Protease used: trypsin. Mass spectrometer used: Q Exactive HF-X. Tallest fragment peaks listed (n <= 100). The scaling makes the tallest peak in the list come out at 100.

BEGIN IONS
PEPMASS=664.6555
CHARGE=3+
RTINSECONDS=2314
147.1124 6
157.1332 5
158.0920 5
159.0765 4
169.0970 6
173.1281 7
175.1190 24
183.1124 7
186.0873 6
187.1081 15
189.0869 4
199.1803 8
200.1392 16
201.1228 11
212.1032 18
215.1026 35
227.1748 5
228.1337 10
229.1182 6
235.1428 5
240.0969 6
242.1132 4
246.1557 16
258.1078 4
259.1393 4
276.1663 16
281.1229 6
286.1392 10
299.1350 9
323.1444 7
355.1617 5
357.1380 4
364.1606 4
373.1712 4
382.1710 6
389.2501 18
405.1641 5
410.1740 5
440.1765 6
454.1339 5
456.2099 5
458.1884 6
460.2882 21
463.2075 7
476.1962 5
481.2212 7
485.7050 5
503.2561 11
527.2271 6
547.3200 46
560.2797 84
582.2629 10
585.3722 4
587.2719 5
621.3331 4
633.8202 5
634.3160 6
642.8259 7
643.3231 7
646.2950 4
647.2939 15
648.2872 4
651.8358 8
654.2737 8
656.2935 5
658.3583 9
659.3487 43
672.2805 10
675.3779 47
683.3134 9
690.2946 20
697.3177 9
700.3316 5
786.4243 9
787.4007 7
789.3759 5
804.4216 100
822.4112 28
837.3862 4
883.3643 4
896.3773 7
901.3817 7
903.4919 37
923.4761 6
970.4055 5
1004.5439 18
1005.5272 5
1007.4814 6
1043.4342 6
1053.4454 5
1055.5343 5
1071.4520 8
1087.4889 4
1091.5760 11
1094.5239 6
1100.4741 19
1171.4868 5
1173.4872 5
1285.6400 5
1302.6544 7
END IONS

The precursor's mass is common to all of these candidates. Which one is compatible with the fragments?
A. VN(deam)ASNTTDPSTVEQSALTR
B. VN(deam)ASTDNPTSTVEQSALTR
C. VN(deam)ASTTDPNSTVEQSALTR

C, that is, VN(deam)ASTTDPNSTVEQSALTR. b and y ion matches: 14 for A, 14 for B and 17 for C.

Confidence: 0.98
Ions assigned: 158.0920 [y1-NH3] | 159.0765 [internal AS] | 173.1281 [internal TV-CO] | 175.1190 [y1] | 183.1124 [internal TV-H2O] | 187.1081 [a2] | 189.0869 [internal ST] | 201.1228 [internal TV] | 212.1032 [internal PN] | 215.1026 [b2] | 229.1182 [internal VE] | 240.0969 [internal EQ-H2O] | 258.1078 [internal EQ] | 259.1393 [y2-NH3] | 276.1663 [y2] | 281.1229 [internal PNS-H2O] | 286.1392 [b3] | 299.1350 [internal PNS] | 355.1617 [b4-H2O] | 373.1712 [b4] | 389.2501 [y3] | 405.1641 [internal STTD] | 456.2099 [b5-H2O] | 460.2882 [y4] | 547.3200 [y5] | 642.8259 [y12-H2O++] | 643.3231 [y12-NH3++] | 651.8358 [y12++] | 658.3583 [y6-NH3] | 672.2805 [b7-H2O] | 675.3779 [y6] | 690.2946 [b7] | 787.4007 [y7-NH3] | 804.4216 [y7] | 901.3817 [b9] | 903.4919 [y8] | 970.4055 [b10-H2O] | 1004.5439 [y9] | 1071.4520 [b11-H2O] | 1091.5760 [y10] | 1285.6400 [y12-NH3] | 1302.6544 [y12]